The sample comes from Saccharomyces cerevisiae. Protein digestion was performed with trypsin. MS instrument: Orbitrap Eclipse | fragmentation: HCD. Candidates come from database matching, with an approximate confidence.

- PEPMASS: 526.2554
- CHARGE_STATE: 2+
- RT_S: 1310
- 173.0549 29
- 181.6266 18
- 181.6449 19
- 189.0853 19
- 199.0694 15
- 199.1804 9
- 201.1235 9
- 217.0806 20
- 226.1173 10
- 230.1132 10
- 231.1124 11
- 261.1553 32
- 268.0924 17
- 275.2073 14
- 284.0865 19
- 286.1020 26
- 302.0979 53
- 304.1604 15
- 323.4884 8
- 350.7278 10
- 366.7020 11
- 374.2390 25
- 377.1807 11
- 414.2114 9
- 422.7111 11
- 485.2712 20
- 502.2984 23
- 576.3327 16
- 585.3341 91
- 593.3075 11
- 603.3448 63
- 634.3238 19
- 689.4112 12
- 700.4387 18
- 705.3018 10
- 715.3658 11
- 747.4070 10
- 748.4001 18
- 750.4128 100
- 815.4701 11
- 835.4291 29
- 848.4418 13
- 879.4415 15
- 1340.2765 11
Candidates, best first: {"DGEFTQLNK": "99%"}
Calculated mass: 1050.4982 Da; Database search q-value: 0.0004; From protein: Vacuolar membrane protein PEP3 (PEP3, P27801)
Peak annotations:
173.0549  b2+
230.1132  int(TQ)
261.1553  y2+
284.0865  b3-H2O+
302.0979  b3+
366.7020  y6-H2O++
374.2390  y3+
377.1807  int(FTQ)
485.2712  y4-NH3+
502.2984  y4+
585.3341  y5-H2O+
603.3448  y5+
750.4128  y6+